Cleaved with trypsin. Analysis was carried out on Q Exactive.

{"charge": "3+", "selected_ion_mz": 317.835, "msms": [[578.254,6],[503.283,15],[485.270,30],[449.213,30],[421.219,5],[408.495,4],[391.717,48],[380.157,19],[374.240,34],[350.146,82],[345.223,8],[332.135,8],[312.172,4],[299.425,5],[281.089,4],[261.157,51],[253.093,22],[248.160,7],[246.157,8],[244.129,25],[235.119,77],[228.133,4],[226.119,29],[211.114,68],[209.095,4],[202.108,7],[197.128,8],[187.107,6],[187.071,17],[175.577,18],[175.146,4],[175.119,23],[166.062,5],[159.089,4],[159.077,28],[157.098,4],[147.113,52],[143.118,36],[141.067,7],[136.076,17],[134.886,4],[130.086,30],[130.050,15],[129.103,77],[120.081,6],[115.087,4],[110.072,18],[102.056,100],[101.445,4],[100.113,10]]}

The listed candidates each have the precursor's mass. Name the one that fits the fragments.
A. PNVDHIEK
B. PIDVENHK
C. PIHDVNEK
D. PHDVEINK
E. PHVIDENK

Select D (PHDVEINK). The b and y ion matches total 1 for A, 1 for B, 1 for C, 9 for D and 3 for E.

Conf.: 99%
Identified fragments: 147.113: y1 | 261.157: y2 | 374.240: y3 | 503.283: y4 | 235.119: b2 | 350.146: b3 | 175.577: b3++ | 449.213: b4 | 578.254: b5 | 129.103: y1-H2O | 130.086: y1-NH3 | 244.129: y2-NH3 | 485.270: y4-H2O | 332.135: b3-H2O | 421.219: a4 | 228.133: int IN | 253.093: int HD | 102.056: immonium E | 110.072: immonium H